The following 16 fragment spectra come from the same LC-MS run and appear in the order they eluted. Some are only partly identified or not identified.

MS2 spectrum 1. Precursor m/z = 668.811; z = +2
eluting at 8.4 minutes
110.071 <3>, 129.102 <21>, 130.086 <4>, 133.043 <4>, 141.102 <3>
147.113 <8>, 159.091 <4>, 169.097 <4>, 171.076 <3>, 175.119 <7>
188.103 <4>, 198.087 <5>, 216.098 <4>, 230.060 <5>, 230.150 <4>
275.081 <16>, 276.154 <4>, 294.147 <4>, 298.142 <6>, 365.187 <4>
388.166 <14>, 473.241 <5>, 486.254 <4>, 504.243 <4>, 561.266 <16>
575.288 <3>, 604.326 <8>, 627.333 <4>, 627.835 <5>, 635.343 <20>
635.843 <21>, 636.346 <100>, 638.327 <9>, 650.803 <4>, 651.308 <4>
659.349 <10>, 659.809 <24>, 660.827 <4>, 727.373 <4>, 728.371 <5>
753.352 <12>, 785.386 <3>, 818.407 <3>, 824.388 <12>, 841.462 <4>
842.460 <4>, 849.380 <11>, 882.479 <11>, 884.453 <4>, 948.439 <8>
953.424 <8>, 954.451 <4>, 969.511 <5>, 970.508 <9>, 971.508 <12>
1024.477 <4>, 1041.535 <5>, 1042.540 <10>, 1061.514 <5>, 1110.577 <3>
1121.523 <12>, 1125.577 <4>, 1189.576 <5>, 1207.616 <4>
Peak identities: 175.12 (y1) | 188.10 (a2) | 198.09 (b2-H2O) | 216.10 (b2) | 298.14 (internal-PAE) | 561.27 (y11++) | 638.33 (y6) | 659.81 (parent-H2O++) | 753.35 (y7) | 824.39 (y8) | 953.42 (y9) | 1024.48 (y10) | 1121.52 (y11)
Interpretation: QSPAEAN(deam)GGVSYR
Match probability: 0.99
Bond coverage: 7 of 12; Precursor neutral mass: 1335.607 Da

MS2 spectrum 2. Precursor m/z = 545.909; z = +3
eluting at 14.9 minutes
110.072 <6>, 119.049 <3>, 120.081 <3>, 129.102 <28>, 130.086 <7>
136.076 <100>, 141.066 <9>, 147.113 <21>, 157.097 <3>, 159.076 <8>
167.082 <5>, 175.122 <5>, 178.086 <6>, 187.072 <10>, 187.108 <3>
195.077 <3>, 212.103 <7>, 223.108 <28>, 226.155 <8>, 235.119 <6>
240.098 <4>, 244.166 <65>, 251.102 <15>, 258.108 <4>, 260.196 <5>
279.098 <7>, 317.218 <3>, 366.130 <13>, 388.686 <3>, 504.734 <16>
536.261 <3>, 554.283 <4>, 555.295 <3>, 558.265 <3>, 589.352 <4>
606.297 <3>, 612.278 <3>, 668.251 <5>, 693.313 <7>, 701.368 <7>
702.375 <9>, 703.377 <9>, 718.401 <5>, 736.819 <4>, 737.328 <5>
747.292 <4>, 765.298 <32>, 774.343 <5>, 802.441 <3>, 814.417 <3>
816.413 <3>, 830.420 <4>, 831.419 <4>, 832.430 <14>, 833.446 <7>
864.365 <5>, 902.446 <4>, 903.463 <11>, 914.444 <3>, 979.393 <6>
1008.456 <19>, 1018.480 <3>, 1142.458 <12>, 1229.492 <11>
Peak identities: 110.07 (imm H) | 129.10 (y1-H2O) | 130.09 (y1-NH3) | 136.08 (imm Y) | 147.11 (y1) | 223.11 (a2) | 226.16 (y2-H2O) | 235.12 (internal-PH) | 244.17 (y2) | 251.10 (b2) | 279.10 (internal-YD) | 366.13 (internal-SYD) | 504.73 (y9++) | 693.31 (y12++) | 736.82 (y13++) | 774.34 (y7) | 1008.46 (y9)
Interpretation: YSYDVPHTC(cam)GPDPK
Match probability: 0.90
Bond coverage: 6 of 13; Precursor neutral mass: 1634.705 Da

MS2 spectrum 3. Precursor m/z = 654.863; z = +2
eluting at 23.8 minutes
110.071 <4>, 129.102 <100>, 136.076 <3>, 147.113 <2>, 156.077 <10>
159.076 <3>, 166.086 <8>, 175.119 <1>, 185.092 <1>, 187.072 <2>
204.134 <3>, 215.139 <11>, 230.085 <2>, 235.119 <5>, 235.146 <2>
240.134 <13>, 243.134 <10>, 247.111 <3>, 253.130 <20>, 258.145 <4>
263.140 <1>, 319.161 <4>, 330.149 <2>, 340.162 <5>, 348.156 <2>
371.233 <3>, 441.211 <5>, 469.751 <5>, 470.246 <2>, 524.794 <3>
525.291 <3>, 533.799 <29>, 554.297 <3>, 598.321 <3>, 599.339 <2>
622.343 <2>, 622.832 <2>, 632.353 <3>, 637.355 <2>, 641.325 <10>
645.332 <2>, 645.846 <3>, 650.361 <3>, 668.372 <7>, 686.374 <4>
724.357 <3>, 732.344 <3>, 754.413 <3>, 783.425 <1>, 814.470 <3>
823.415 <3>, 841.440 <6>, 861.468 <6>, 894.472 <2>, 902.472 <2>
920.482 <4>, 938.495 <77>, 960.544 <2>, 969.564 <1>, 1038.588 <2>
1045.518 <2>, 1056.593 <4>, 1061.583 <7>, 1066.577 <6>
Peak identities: 110.07 (imm H) | 156.08 (y1) | 185.09 (internal-PS) | 215.14 (a2) | 235.12 (y2-H2O) | 240.13 (internal-EK-H2O) | 243.13 (b2) | 253.13 (y2) | 258.15 (internal-EK) | 340.16 (y3) | 371.23 (b3) | 441.21 (y4) | 469.75 (y9++) | 524.79 (y10-H2O++) | 525.29 (y10-NH3++) | 533.80 (y10++) | 554.30 (y5) | 598.32 (y11++) | 599.34 (internal-PSISLT) | 641.33 (y6) | 754.41 (y7) | 841.44 (y8) | 920.48 (y9-H2O) | 938.50 (y9) | 969.56 (b9) | 1038.59 (b10-H2O) | 1056.59 (b10)
Interpretation: LEKPSISLTSPH
Match probability: 0.99
Bond coverage: 11 of 11; Precursor neutral mass: 1307.711 Da

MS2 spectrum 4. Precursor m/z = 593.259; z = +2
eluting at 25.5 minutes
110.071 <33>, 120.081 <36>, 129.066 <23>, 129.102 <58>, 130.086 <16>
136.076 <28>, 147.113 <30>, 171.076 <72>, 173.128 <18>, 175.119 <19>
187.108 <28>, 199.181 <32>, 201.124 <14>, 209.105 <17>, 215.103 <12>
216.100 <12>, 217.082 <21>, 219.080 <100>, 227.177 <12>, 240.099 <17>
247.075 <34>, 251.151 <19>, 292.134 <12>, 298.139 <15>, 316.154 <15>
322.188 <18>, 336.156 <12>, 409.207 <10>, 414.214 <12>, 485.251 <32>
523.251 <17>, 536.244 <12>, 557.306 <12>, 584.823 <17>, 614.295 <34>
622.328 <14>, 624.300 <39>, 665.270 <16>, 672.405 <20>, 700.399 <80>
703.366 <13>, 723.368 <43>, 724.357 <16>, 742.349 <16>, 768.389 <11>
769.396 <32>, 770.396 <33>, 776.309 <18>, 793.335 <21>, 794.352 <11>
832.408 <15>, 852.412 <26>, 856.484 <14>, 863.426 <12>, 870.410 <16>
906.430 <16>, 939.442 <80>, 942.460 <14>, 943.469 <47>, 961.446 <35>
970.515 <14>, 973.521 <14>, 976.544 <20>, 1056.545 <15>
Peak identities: 120.08 (imm F) | 129.10 (y1-H2O) | 130.09 (y1-NH3) | 147.11 (y1) | 219.08 (a2) | 247.08 (b2) | 409.21 (y3) | 523.25 (y4) | 624.30 (y5) | 723.37 (y6) | 852.41 (y7) | 939.44 (y8)
Interpretation: DMSEVTNFDK
Match probability: 0.99
Bond coverage: 7 of 9; Precursor neutral mass: 1184.503 Da

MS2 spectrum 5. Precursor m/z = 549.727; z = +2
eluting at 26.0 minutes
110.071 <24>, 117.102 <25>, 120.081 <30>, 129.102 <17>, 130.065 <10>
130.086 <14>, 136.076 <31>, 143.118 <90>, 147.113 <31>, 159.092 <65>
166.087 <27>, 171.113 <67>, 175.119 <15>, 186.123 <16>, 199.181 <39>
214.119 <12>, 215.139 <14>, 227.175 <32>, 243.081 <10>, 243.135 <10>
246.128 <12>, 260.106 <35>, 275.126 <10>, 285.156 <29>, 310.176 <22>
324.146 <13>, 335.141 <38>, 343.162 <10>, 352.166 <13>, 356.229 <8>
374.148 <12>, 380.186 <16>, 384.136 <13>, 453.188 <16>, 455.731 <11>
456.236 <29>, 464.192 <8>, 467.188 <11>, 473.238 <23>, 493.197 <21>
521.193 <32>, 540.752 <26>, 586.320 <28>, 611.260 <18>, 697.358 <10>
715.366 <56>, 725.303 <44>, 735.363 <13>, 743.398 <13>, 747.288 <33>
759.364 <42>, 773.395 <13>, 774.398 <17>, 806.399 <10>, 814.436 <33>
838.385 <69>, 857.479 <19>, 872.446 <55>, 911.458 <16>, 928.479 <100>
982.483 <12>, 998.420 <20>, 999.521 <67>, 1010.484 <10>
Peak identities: 110.07 (imm H) | 120.08 (imm F) | 159.09 (imm W) | 166.09 (y1) | 352.17 (y2) | 374.15 (b6++) | 384.14 (b3) | 467.19 (b7++) | 493.20 (a4) | 521.19 (b4) | 747.29 (b6)
Interpretation: MDHHPEWF
Match probability: 0.30
Precursor neutral mass: 1097.439 Da

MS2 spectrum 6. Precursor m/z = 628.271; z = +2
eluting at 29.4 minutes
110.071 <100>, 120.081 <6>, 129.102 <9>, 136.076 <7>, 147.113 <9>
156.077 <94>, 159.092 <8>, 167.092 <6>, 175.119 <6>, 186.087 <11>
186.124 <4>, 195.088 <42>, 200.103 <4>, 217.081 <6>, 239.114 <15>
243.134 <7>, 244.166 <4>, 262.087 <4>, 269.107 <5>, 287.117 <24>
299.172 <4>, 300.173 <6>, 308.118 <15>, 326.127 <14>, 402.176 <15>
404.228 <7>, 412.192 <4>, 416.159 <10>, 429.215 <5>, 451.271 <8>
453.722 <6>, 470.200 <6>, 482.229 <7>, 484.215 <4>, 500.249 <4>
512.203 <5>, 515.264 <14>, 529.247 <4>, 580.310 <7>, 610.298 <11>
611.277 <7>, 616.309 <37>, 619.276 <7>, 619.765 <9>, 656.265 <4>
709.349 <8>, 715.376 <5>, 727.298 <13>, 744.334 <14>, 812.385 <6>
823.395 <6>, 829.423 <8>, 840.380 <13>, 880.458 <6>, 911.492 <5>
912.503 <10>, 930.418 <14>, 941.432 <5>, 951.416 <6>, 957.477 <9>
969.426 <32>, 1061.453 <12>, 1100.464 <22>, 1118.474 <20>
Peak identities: 110.07 (imm H) | 156.08 (y1) | 159.09 (imm W) | 167.09 (a2) | 195.09 (b2) | 243.13 (internal-LE) | 269.11 (y2-H2O) | 287.12 (y2) | 308.12 (b3-H2O) | 326.13 (b3) | 402.18 (internal-WGSA) | 416.16 (y3) | 484.22 (a4) | 512.20 (b4) | 529.25 (y4) | 656.27 (b6) | 727.30 (b7) | 744.33 (y7) | 812.39 (a8) | 840.38 (b8) | 930.42 (y8) | 941.43 (a9) | 951.42 (b9-H2O) | 969.43 (b9) | 1061.45 (y9) | 1100.46 (b10) | 1118.47 (y10)
Interpretation: HGMWGSALEMH
Match probability: 0.99
Bond coverage: 9 of 10; Precursor neutral mass: 1254.527 Da

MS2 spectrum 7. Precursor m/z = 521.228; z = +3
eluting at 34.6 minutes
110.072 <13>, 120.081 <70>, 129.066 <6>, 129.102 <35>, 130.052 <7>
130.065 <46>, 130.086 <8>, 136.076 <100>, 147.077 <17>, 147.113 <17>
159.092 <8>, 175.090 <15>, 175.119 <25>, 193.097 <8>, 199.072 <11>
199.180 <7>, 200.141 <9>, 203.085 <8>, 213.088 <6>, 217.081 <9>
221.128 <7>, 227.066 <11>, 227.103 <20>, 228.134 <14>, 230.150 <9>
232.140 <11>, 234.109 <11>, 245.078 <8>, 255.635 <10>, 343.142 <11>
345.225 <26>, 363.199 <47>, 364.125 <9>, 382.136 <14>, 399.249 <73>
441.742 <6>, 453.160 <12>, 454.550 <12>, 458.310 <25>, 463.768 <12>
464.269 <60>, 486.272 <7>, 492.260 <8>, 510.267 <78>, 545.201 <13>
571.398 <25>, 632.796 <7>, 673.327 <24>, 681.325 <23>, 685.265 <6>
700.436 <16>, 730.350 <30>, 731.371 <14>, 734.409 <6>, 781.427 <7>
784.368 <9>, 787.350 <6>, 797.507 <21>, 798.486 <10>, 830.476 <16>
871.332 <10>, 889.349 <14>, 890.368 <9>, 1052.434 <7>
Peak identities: 110.07 (imm H) | 120.08 (imm F) | 136.08 (imm Y) | 159.09 (imm W) | 175.12 (y1) | 217.08 (a2) | 227.07 (b2-H2O) | 245.08 (b2) | 255.64 (y4++) | 363.20 (y3) | 364.13 (b3-H2O) | 382.14 (b3) | 492.26 (y4-H2O) | 510.27 (y4) | 545.20 (b4) | 673.33 (y5) | 730.35 (y6) | 871.33 (b7-H2O) | 889.35 (b7)
Interpretation: EDHYWTGYFTSR
Match probability: 0.99
Bond coverage: 8 of 11; Precursor neutral mass: 1560.662 Da

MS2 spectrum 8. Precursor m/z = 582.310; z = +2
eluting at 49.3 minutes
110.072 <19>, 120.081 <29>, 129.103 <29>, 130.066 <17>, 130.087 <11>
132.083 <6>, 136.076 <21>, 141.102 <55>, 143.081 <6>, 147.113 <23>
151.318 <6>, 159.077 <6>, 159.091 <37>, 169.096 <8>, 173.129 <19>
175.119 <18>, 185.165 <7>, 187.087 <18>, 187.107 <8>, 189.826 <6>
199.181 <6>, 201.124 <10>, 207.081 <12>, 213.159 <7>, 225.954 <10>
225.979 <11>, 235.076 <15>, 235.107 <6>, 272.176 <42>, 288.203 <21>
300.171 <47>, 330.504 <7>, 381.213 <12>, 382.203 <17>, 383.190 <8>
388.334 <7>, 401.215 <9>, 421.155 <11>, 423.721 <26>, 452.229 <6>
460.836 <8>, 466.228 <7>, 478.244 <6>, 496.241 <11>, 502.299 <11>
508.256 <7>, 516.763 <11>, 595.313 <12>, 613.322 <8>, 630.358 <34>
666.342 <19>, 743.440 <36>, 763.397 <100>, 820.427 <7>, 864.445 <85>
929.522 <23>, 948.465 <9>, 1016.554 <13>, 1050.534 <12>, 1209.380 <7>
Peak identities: 120.08 (imm F) | 129.10 (y1-H2O) | 130.09 (y1-NH3) | 141.10 (internal-PA-CO) | 147.11 (y1) | 159.09 (imm W) | 169.10 (internal-PA) | 235.11 (internal-FS) | 272.18 (a2) | 300.17 (b2) | 381.21 (y3) | 382.20 (y7++) | 383.19 (internal-PAVD) | 401.22 (b3) | 423.72 (y8-H2O++) | 496.24 (y4) | 516.76 (y9-H2O++) | 595.31 (y5) | 666.34 (y6) | 763.40 (y7) | 864.45 (y8) | 1050.53 (y9)
Interpretation: IWTPAVDFSK
Match probability: 0.99
Bond coverage: 8 of 9; Precursor neutral mass: 1162.605 Da

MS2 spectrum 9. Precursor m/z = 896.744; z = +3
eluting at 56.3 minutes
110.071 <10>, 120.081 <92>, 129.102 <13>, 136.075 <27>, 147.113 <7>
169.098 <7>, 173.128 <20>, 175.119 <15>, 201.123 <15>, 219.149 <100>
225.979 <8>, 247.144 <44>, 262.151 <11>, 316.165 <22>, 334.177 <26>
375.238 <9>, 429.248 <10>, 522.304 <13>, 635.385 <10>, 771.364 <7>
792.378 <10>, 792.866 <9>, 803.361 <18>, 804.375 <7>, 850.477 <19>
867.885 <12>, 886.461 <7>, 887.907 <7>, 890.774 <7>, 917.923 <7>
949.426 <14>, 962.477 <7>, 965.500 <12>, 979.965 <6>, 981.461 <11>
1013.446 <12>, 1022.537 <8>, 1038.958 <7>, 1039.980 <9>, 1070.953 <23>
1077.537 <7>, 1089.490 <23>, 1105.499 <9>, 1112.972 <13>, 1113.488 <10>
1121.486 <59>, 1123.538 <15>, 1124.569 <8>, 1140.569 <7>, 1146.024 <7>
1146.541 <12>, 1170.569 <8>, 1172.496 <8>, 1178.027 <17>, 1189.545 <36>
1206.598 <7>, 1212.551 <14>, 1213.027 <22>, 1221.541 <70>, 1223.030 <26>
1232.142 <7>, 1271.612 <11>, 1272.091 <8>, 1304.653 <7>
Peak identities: 120.08 (imm F) | 136.08 (imm Y) | 173.13 (internal-SI-CO) | 175.12 (y1) | 201.12 (internal-SI) | 219.15 (a2) | 247.14 (b2) | 262.15 (y2) | 316.17 (b3-H2O) | 334.18 (b3) | 375.24 (y3) | 429.25 (b4-H2O) | 522.30 (y4) | 635.39 (y5) | 792.38 (y14++) | 850.48 (y7) | 867.89 (y15++) | 949.43 (y16++) | 965.50 (y8) | 1013.45 (y17++) | 1038.96 (y18-CH4SO++) | 1070.95 (y18++) | 1089.49 (y19-CH4SO++) | 1112.97 (y19-NH3++) | 1121.49 (y19++) | 1146.02 (y20-CH4SO++) | 1178.03 (y20++) | 1189.55 (y21-CH4SO++) | 1213.03 (y21-NH3++) | 1221.54 (y21++)
Interpretation: FVSITDQYEPTDM(ox)GTDSQIFISR, carrying a sodium ion in place of a proton (+21.982 Da) at an undetermined site
Match probability: 0.90
Protein: Rab GDP dissociation inhibitor (LOC118300425, A0A8D3C1X4); Precursor neutral mass: 2687.210 Da

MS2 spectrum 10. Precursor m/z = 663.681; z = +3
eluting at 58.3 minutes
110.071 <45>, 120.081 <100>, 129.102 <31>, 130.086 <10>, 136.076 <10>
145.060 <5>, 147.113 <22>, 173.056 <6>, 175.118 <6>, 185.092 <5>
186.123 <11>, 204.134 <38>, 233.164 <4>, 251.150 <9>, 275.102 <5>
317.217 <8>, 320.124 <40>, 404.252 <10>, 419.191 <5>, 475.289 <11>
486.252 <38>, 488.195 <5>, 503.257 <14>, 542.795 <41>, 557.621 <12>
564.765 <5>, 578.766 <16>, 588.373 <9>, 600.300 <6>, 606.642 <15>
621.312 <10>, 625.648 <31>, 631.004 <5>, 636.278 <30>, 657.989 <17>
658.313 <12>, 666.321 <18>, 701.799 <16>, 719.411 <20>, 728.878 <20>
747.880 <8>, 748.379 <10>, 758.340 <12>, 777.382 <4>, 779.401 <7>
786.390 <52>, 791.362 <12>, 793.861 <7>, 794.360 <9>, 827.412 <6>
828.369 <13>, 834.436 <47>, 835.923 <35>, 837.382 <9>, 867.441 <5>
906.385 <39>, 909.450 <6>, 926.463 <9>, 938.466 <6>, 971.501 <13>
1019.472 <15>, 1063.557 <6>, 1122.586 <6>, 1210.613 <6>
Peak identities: 110.07 (imm H) | 120.08 (imm F) | 136.08 (imm Y) | 175.12 (y1) | 503.26 (y5) | 657.99 (parent-NH3+++) | 666.32 (y6) | 779.40 (y7) | 867.44 (b7) | 909.45 (y8-NH3) | 926.46 (y8) | 938.47 (y16++) | 1063.56 (b9) | 1122.59 (y10) | 1210.61 (b10)
Interpretation: LAEM(ox)LH(cam)VPVFLYGEAAR
Match probability: 0.25
Alternatives: (cam)-LAEM(ox)LHVPVFLYGEAAR (0.10); LAE(cam)M(ox)LHVPVFLYGEAAR (0.05)
Precursor neutral mass: 1988.021 Da

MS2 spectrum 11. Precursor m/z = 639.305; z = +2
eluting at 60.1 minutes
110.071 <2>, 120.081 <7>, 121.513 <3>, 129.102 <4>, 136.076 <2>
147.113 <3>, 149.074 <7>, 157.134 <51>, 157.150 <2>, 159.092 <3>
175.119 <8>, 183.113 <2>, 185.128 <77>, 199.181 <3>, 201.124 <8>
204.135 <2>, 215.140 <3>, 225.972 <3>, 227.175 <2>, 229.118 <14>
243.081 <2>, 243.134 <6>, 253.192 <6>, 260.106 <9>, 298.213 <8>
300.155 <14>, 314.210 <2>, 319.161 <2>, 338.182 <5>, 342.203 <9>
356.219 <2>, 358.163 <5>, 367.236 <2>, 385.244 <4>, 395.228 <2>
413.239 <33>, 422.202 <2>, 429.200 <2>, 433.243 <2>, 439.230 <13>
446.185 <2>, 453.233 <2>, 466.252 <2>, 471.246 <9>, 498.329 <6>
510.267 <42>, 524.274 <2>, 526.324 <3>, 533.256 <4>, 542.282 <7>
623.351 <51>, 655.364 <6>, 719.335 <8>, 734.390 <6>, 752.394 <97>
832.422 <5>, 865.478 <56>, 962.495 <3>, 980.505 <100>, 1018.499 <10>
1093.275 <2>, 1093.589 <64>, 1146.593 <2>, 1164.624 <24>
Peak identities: 129.10 (y1-H2O) | 147.11 (y1) | 159.09 (imm W) | 204.14 (y2) | 243.08 (b2-NH3) | 260.11 (b2) | 319.16 (y3) | 446.19 (b3) | 533.26 (y5) | 719.34 (y6) | 832.42 (y7) | 1018.50 (y8)
Interpretation: MQWLWDVDGK
Match probability: 0.85
Bond coverage: 7 of 9; Precursor neutral mass: 1276.595 Da

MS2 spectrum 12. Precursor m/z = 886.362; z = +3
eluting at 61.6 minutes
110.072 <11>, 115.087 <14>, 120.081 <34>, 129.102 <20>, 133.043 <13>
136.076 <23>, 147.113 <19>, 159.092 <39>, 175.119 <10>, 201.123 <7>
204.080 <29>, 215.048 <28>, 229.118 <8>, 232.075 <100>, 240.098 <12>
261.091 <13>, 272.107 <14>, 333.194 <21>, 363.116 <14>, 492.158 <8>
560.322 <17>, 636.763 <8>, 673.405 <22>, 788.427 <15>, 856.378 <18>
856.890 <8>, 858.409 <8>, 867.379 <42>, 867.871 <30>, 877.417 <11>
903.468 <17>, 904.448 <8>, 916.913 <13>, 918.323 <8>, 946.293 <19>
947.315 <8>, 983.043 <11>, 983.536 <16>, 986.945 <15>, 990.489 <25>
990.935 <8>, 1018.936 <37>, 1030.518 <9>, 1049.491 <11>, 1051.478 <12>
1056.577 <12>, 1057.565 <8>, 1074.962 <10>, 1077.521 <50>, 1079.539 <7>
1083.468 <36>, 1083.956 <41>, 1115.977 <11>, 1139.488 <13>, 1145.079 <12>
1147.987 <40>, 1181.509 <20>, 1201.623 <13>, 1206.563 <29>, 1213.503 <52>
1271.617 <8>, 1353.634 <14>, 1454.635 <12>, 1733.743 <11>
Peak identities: nothing assigned
Interpretation: unassigned
Precursor neutral mass: 2656.064 Da

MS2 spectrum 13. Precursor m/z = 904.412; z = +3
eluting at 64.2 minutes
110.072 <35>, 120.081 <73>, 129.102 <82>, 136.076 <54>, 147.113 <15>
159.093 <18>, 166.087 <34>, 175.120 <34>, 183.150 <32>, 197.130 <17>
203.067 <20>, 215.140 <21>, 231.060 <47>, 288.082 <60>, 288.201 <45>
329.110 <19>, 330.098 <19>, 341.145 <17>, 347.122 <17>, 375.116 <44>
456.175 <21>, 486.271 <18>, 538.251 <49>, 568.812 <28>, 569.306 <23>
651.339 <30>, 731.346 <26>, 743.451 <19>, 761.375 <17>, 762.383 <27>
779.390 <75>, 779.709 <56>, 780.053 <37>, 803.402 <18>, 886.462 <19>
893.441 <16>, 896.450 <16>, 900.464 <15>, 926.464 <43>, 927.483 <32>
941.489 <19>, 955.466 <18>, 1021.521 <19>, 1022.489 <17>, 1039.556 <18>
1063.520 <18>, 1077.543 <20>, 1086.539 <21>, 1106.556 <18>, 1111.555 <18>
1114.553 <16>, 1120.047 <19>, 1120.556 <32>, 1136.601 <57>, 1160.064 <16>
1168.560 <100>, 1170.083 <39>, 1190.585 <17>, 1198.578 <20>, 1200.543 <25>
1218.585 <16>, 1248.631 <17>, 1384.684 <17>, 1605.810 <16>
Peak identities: 120.08 (imm F) | 166.09 (y1) | 203.07 (a2) | 231.06 (b2) | 288.08 (b3) | 341.15 (internal-PNE) | 347.12 (a4) | 375.12 (b4) | 456.18 (internal-PNED) | 486.27 (internal-QPLF) | 538.25 (y4) | 568.81 (y9++) | 651.34 (y5) | 761.38 (y6-H2O) | 762.38 (y6-H2O iso1) | 779.39 (y6) | 803.40 (y13++) | 926.46 (y7) | 1021.52 (y8-H2O) | 1039.56 (y8) | 1120.05 (y18++) | 1120.56 (y18++ iso1) | 1136.60 (y9) | 1160.06 (y19-NH3++) | 1168.56 (y19++) | 1605.81 (y13)
Interpretation: DDGSPNEDFKPEDQPLFQIKDEF isolated at M+1
Match probability: 0.99
Bond coverage: 12 of 22; Precursor neutral mass: 2710.214 Da (M+1 peak)

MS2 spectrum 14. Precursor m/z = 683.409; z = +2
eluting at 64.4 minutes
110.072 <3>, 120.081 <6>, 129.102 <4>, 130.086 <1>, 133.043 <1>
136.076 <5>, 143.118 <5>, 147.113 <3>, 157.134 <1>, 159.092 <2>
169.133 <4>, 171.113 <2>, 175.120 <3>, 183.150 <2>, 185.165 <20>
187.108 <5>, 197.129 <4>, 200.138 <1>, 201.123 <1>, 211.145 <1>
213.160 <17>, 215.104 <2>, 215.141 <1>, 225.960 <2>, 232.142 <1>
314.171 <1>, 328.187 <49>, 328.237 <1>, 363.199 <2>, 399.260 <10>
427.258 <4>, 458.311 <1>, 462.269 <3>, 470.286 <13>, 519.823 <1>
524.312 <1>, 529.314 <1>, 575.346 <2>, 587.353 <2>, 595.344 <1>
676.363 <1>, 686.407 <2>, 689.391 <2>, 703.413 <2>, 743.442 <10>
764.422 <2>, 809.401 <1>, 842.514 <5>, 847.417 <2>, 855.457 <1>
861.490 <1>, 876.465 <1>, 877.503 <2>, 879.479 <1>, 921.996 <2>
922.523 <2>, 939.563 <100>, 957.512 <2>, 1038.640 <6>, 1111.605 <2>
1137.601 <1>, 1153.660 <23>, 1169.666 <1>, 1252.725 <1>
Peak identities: 143.12 (internal-LG-CO) | 169.13 (internal-VP-CO) | 171.11 (internal-LG) | 175.12 (y1) | 185.17 (a2) | 187.11 (internal-VD-CO) | 197.13 (internal-VP) | 213.16 (b2) | 215.10 (internal-VD) | 232.14 (y2) | 314.17 (internal-VDV) | 328.19 (b3) | 399.26 (a4) | 427.26 (b4) | 458.31 (y4) | 470.29 (y9++) | 519.82 (y10++) | 524.31 (b5) | 587.35 (y5) | 595.34 (internal-PVGVEL) | 743.44 (y7) | 842.51 (y8) | 939.56 (y9) | 1038.64 (y10) | 1153.66 (y11) | 1252.73 (y12)
Interpretation: IVDVPVGVELLGR
Match probability: 0.99
Bond coverage: 10 of 12; Precursor neutral mass: 1364.803 Da

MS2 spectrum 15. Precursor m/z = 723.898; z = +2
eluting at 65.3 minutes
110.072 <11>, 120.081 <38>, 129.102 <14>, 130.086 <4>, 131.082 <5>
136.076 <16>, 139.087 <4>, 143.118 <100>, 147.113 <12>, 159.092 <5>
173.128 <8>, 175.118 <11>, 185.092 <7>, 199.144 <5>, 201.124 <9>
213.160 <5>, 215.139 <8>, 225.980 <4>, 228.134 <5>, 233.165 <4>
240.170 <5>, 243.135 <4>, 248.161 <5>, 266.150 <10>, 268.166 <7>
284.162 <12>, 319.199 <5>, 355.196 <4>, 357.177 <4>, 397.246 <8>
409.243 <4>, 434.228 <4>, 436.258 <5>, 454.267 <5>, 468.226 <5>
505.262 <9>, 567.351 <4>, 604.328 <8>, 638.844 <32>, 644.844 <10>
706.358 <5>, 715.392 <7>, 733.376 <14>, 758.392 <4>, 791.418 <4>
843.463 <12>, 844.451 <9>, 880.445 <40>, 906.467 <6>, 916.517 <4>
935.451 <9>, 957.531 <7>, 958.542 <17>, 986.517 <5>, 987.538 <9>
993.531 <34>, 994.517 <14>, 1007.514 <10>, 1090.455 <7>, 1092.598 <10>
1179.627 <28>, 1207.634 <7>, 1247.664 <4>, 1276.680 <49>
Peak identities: 120.08 (imm F) | 129.10 (y1-H2O) | 130.09 (y1-NH3) | 143.12 (a1) | 147.11 (y1) | 185.09 (internal-PS) | 213.16 (internal-VL) | 240.17 (a2) | 248.16 (y2) | 266.15 (internal-PSV-H2O) | 268.17 (b2) | 284.16 (internal-PSV) | 319.20 (y3) | 355.20 (b3) | 357.18 (internal-VADA) | 397.25 (internal-PSVL) | 434.23 (y4) | 436.26 (b4-H2O) | 454.27 (b4) | 505.26 (y5) | 567.35 (b5) | 604.33 (y6) | 638.84 (y12++) | 733.38 (y7) | 843.46 (b7) | 880.45 (y8) | 993.53 (y9) | 1092.60 (y10) | 1179.63 (y11) | 1276.68 (y12)
Interpretation: (cam)-LPSVLFEVADATK
Match probability: 0.85
Bond coverage: 12 of 12; Precursor neutral mass: 1445.781 Da

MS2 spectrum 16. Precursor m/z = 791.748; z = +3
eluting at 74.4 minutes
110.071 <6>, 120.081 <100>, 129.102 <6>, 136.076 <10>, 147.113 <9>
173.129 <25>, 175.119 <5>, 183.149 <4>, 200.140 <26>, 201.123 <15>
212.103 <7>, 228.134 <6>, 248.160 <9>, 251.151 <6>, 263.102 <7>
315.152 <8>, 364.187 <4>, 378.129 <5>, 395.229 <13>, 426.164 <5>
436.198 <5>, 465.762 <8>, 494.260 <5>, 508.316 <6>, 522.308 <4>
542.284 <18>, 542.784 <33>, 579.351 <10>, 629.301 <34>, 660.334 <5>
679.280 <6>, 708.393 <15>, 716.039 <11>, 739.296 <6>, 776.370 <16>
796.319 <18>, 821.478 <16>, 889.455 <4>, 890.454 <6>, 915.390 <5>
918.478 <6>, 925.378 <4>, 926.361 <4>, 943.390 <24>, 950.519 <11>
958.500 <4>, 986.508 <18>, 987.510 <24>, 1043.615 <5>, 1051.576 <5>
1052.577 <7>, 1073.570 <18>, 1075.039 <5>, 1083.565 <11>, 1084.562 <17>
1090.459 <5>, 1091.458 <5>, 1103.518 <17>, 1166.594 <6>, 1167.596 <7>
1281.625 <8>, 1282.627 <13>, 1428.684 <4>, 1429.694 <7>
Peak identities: 110.07 (imm H) | 175.12 (y1) | 200.14 (a2) | 228.13 (b2) | 436.20 (y3) | 679.28 (y5) | 716.04 (y18+++) | 918.48 (y15++) | 1073.57 (y18++) | 1103.52 (y9)
Interpretation: NLPNVLQQIHLPIVDQN(deam)TC(cam)R
Match probability: 0.65
Alternatives: NLPNVLQQIHLPIVDQ(deam)NTC(cam)R (0.05)
Precursor neutral mass: 2372.222 Da

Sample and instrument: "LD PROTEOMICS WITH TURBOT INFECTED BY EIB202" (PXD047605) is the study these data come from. Species: Scophthalmus maximus. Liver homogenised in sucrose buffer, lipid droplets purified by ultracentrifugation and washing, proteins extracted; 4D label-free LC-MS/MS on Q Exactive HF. Experimental condition: material: liver lipid droplets; time: 48 hours post-injection; treatment: PBS injection (control). Digestion: trypsin. Acquired on Q Exactive HF with HCD.